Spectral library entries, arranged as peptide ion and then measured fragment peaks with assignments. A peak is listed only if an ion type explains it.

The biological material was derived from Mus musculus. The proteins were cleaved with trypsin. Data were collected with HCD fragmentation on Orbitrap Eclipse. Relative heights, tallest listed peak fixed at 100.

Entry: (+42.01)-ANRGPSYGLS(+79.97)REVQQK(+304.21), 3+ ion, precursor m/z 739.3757
305.2140 : 11 cleaved tag
356.2037 : 4 a(3)
384.1988 : 21 b(3)
424.1938 : 5 b(4)-17
441.2202 : 5 b(4)
451.3197 : 19 y(1)
579.3778 : 8 y(2)
665.8913 : 7 y(9)-98^2
666.3926 : 8 y(9)-98^2 M+1
690.4082 : 6 y(3)-17
706.7170 : 100 p-98^3
707.4343 : 7 y(3)
788.3677 : 7 b(7)
839.4644 : 4 y(12)-98^2
845.3897 : 7 b(8)
867.9754 : 9 y(13)-98^2
1027.4989 : 5 b(10)-98
Confidence: firm

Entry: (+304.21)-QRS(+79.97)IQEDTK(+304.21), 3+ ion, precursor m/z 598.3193
295.1906 : 11 b(2)^2
305.2144 : 35 cleaved tag
329.7015 : 23 b(3)-98^2
386.2431 : 9 b(4)-98^2
451.3199 : 40 y(1)
534.3574 : 11 y(2)-18
552.3677 : 27 y(2)
565.6606 : 100 p-98^3
572.3082 : 15 b(7)-98^2
667.3937 : 17 y(3)
778.4277 : 12 y(4)-18
796.4366 : 12 y(4)
Confidence: firm